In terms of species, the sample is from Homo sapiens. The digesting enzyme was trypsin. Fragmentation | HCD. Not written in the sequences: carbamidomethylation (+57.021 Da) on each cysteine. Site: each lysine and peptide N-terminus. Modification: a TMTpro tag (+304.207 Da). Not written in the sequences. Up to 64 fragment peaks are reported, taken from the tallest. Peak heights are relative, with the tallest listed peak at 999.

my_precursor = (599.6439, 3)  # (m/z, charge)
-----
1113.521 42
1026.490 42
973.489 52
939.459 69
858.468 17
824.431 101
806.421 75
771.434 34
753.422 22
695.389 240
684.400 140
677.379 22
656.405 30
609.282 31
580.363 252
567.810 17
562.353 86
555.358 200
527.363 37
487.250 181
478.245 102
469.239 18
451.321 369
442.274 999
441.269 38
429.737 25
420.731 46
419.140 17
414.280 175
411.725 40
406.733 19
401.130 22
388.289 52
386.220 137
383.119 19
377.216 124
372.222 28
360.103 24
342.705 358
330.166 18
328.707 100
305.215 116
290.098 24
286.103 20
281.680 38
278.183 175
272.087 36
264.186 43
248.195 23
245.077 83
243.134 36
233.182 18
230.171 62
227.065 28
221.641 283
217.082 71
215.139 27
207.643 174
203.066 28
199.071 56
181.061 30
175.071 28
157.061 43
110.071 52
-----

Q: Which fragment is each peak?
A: 451.321 -> y1 +K | 580.363 -> y2 +E | 695.389 -> y3 +D | 824.431 -> y4 +E | 939.459 -> y5 +D | 1026.490 -> y6 +S | 1113.521 -> y7 +S | 442.274 -> b1 +H | 221.641 -> b1++ | 555.358 -> b2 +L | 278.183 -> b2++ | 684.400 -> b3 +E | 342.705 -> b3++ | 771.434 -> b4 +S | 386.220 -> b4++ | 858.468 -> b5 +S | 429.737 -> b5++ | 973.489 -> b6 +D | 487.250 -> b6++ | 609.282 -> b8++ +ED | 562.353 -> y2-H2O | 281.680 -> y2-H2O++ | 677.379 -> y3-H2O | 806.421 -> y4-H2O | 753.422 -> b4-H2O | 377.216 -> b4-H2O++ | 420.731 -> b5-H2O++ | 478.245 -> b6-H2O++ | 414.280 -> a1 | 527.363 -> a2 | 656.405 -> a3 | 157.061 -> internal-SS-H2O | 175.071 -> internal-SS | 199.071 -> internal-ES-H2O | 203.066 -> internal-SD | 215.139 -> internal-LE-CO | 217.082 -> internal-ES | 227.065 -> internal-DE-H2O | 243.134 -> internal-LE | 245.077 -> internal-DE | 272.087 -> internal-SSD-H2O | 290.098 -> internal-SSD | 330.166 -> internal-LES | 360.103 -> internal-DED | 419.140 -> internal-ESSD | 110.071 -> imm. H | 305.215 -> intact tag

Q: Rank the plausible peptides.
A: HLESSDEDEK (99%)

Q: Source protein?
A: Utrophin (UTRN, P46939), residues 1792 to 1801.

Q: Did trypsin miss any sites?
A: No missed cleavages.

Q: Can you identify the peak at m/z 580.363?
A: The m/z 580.363 peak is y2, meaning the last 2 residues (EK), charge 1+.